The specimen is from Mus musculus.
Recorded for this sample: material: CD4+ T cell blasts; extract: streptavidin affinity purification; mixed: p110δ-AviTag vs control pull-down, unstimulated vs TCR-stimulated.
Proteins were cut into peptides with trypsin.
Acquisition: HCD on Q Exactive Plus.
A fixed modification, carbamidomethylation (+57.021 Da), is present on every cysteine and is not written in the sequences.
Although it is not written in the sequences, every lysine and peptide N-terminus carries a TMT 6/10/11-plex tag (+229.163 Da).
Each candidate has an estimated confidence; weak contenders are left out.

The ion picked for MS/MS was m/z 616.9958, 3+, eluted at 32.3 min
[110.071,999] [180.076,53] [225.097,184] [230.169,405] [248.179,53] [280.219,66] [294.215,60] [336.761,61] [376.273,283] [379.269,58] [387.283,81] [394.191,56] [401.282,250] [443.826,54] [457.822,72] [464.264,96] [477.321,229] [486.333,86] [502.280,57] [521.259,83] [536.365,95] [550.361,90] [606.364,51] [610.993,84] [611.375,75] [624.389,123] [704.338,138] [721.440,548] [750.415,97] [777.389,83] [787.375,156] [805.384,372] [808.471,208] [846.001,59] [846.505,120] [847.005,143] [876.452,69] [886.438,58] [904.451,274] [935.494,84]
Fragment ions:
- 376.273: y(1) +K
- 477.321: y(2) +T
- 624.389: y(3) +F
- 721.440: y(4) +P
- 808.471: y(5) +S
- 502.280: b(3) +SAN
- 704.338: b(5) +DS
- 805.384: b(6) +T
- 904.451: b(7) +V
- 521.259: b(8)²⁺ +H
- 464.264: y(6)-H2O²⁺
- 787.375: b(6)-H2O
- 886.438: b(7)-H2O
- 777.389: a(6)
- 876.452: a(7)
- 610.993: precursor-H2O³⁺
- 225.097: int(HS)
- 110.071: imm H
- 230.169: tag ion
Assignment: SANDSTVHSPFTK
Match confidence: confident, 99%
Monoisotopic mass: 1847.9783 Da | Error: -6.9 ppm | Matched intensity: 72% | Bonds covered: 9 of 12 | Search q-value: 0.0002 | Neutral mass: 1847.966 Da | Order not shown by the fragments: S1-N3, D4-S5